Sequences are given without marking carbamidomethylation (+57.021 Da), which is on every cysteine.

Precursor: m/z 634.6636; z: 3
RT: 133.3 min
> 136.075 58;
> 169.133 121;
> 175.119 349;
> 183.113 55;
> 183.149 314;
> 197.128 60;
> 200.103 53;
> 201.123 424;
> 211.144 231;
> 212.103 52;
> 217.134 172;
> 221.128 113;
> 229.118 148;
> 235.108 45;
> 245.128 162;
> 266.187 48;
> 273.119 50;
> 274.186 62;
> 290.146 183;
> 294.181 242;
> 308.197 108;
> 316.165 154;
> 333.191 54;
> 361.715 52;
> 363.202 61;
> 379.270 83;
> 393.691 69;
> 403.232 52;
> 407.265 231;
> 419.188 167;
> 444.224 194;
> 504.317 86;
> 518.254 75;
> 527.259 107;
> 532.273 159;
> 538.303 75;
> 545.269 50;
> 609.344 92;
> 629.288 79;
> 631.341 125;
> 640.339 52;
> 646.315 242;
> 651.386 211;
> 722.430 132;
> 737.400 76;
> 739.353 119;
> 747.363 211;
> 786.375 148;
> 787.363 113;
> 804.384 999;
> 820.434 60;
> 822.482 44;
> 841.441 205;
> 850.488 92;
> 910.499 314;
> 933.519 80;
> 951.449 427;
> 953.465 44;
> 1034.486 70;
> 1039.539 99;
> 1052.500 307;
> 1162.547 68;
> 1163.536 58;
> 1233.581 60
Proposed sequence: LPPVPFAQTFGTNLEDR
Confidence: confident, 99%
PTMs: none
Elemental formula: C87H132N22O26
Explained intensity: 74%
Backbone bonds with an ion: 15 of 16
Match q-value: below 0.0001
Species: Mus musculus
Measured neutral mass: 1900.969 Da
Annotation:
ion	m/z
int PV-CO	169.133
y1+	175.119
a2+	183.149
int PV	197.128
int AQ	200.103
b2+	211.144
int PF-CO	217.134
int PF	245.128
y2-NH3+	273.119
y2+	290.146
int PPV	294.181
b3+	308.197
int PFA	316.165
a4+	379.270
y7-H2O++	393.691
b4+	407.265
y3+	419.188
int PFAQ	444.224
b5+	504.317
y4+	532.273
int PPVPF	538.303
int PFAQT	545.269
int PPVPFA	609.344
y5-NH3+	629.288
y5+	646.315
b6+	651.386
b7+	722.430
y13-H2O++	739.353
y6+	747.363
y7-H2O+	786.375
y7-NH3+	787.363
y7+	804.384
a8+	822.482
b8+	850.488
b9-H2O+	933.519
y8+	951.449
y9-H2O+	1034.486
y9+	1052.500
y10-H2O+	1162.547
y10-NH3+	1163.536
y11-H2O+	1233.581

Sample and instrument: Source organism: Mus musculus. Conditions of this sample: material: whole brain; genotype: wild type (Grb2 fl/fl control). enzyme=trypsin. How were the spectra acquired? On Q Exactive Plus, using HCD.